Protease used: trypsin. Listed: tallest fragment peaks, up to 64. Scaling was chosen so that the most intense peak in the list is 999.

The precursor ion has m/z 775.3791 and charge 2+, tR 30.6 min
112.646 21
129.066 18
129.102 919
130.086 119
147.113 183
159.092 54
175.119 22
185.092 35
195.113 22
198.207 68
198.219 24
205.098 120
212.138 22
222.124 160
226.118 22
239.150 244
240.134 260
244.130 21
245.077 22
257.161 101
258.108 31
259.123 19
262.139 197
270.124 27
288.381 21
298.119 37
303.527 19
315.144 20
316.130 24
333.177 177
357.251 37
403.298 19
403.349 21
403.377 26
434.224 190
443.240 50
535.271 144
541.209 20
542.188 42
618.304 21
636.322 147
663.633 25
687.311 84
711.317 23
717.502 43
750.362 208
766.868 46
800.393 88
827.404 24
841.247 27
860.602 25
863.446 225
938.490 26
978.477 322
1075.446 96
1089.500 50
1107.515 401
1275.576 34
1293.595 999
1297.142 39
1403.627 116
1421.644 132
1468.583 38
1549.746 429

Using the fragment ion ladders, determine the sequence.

Precursor: m/z 775.3791; charge: 2+; neutral mass: 1548.744 Da.

Beginning at water plus a proton (19.018), read the y ions from the C-terminus:
y1 147.113: +128.095 = K
y2 262.139: +115.026 = D
y3 333.177: +71.038 = A
y4 434.224: +101.047 = T
y5 535.271: +101.047 = T
y6 636.322: +101.051 = T
y7 750.362: +114.040 = N
y8 863.446: +113.084 = L/I
y9 978.477: +115.031 = D
y10 1107.515: +129.038 = E
y11 1293.595: +186.080 = W
y12 1421.644: +128.049 = Q
From the final y ion to the full peptide (MH+): 128.11 = K

The b ladder begins at 1.007 (a proton) and is read from the N-terminus:
b2 257.161: +256.154 = possibly K + Q (order not shown)
b3 443.240: +186.079 = W
b5 687.311: +244.071 = possibly D + E, or M(+15.99) + P (order not shown)
b6 800.393: +113.082 = L/I

This spectrum was matched to KQWEDLNTTTADK, which has a computed mass of 1548.742 Da. Note that the steps do not separate L from I.

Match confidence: 0.99
Peak annotations: 147.113 -> y1, 262.139 -> y2, 333.177 -> y3, 434.224 -> y4, 535.271 -> y5, 636.322 -> y6, 750.362 -> y7, 863.446 -> y8, 978.477 -> y9, 1107.515 -> y10, 1293.595 -> y11, 1421.644 -> y12, 257.161 -> b2, 443.240 -> b3, 687.311 -> b5, 800.393 -> b6, 129.102 -> y1-H2O, 130.086 -> y1-NH3, 244.130 -> y2-H2O, 618.304 -> y6-H2O, 1089.500 -> y10-H2O, 1275.576 -> y11-H2O, 239.150 -> b2-H2O, 240.134 -> b2-NH3, 766.868 -> precursor-NH3++, 1549.746 -> precursor, 245.077 -> int ED, 298.119 -> int WE-H2O, 315.144 -> int QW, 316.130 -> int WE, 159.092 -> Imm-W